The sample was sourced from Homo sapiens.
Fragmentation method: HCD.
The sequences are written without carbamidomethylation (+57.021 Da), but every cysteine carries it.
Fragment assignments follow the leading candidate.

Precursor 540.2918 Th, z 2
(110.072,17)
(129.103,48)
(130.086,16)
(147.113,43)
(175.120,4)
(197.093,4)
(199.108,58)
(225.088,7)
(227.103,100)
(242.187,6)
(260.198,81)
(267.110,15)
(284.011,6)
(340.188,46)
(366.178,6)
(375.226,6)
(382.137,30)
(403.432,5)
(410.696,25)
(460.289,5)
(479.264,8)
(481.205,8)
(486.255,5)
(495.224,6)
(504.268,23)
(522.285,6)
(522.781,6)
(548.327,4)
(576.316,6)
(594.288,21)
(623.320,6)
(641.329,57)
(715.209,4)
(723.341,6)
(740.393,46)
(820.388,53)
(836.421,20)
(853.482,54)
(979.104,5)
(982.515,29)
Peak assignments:
y1 +K: 147.113
y2 +L: 260.198
y3 +D: 375.226
y4 +E: 504.268
y5 +H: 641.329
y6 +V: 740.393
y7 +I: 853.482
y8 +E: 982.515
b2 +PE: 227.103
b3 +I: 340.188
b5 +VH: 576.316
b7 +ED: 820.388
b7++: 410.696
y1-H2O: 129.103
y1-NH3: 130.086
y2-H2O: 242.187
y4-H2O: 486.255
y5-H2O: 623.320
a2: 199.108
internal HE: 267.110
internal VHE: 366.178
internal HED: 382.137
internal EIVH: 479.264
internal VHED: 481.205
internal HEDL: 495.224
Imm-H: 110.072
Putative peptide: PEIVHEDLK
ID confidence: very strong
Monoisotopic mass: 1078.5659 Da; Precursor error: +2.9 ppm; Matched intensity: 89%; Protein: Cyclin-dependent kinase 16 (CDK16, Q00536); Residues: 67-75; Taxon: Homo sapiens; Precursor neutral mass: 1078.569 Da